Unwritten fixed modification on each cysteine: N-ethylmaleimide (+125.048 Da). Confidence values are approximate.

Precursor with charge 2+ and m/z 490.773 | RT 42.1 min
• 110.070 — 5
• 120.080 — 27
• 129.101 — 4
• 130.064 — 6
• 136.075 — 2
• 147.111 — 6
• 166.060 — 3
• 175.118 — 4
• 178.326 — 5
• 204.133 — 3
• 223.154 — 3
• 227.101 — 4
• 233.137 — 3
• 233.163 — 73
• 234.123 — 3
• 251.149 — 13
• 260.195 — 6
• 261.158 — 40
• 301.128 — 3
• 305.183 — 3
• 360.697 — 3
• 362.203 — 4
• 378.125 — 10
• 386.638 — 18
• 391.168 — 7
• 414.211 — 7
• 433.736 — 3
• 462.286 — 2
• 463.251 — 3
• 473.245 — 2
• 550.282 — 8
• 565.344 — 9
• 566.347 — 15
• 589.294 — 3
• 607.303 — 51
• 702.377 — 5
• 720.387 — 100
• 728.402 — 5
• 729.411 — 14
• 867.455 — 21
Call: LFLGSTGTGK
Assignment confidence: 0.99
PTMs: none | Theoretical neutral mass: 979.5338 Da | Intensity explained: 70% | Observed mass: 979.531 Da | Order taken from the database: none
Assigned peaks: y8+ = 720.387; a2+ = 233.163; y7+ = 607.303; b2+ = 261.158; imm F = 120.080; y9+ = 867.455; y6+ = 550.282; y1+ = 147.111; y8-H2O+ = 702.377; y1-H2O+ = 129.101; y4+ = 362.203; y7-H2O+ = 589.294; y5+ = 463.251; y3+ = 305.183; y8++ = 360.697; y2+ = 204.133

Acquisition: The study covers Yarrowia lipolytica and Rhodotorula toruloides. The sample: strain: IFO0880; material: cells; method: label-free data-dependent acquisition, Orbitrap Fusion Lumos. Proteins were cut into peptides with trypsin. Fragmented by HCD.